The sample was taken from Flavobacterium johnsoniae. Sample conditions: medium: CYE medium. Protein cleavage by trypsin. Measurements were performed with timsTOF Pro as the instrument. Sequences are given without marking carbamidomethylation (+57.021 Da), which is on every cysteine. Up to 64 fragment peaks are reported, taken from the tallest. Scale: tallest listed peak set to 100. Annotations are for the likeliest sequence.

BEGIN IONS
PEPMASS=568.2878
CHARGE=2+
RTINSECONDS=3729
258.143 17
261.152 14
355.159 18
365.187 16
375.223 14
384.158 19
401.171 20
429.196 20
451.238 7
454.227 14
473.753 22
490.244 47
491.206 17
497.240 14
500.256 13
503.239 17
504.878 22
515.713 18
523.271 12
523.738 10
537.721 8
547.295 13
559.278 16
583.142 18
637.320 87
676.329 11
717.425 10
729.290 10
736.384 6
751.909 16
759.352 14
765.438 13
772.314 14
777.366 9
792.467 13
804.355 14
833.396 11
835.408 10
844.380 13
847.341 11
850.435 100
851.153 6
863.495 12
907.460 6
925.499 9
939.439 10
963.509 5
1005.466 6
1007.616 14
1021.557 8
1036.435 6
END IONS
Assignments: a3+ (258.143); y3+ (375.223); y8-NH3++ (473.753); y4+ (490.244); precursor-H2O++ (559.278); y5+ (637.320); y6+ (736.384); y7-NH3+ (833.396); y7+ (850.435); y8+ (963.509)
Putative peptide: DGINVFDVQ[Deamidated]K
Confidence in the match: 0.95
Other possibilities: nothing close
Modified residues: deamidation on Q9
Formula: C50H78N12O18
Monoisotopic mass: 1134.5557 Da
From protein: Porin (SAMN05444388_101124, A0A1M5FVJ1)
Taxon: Flavobacterium johnsoniae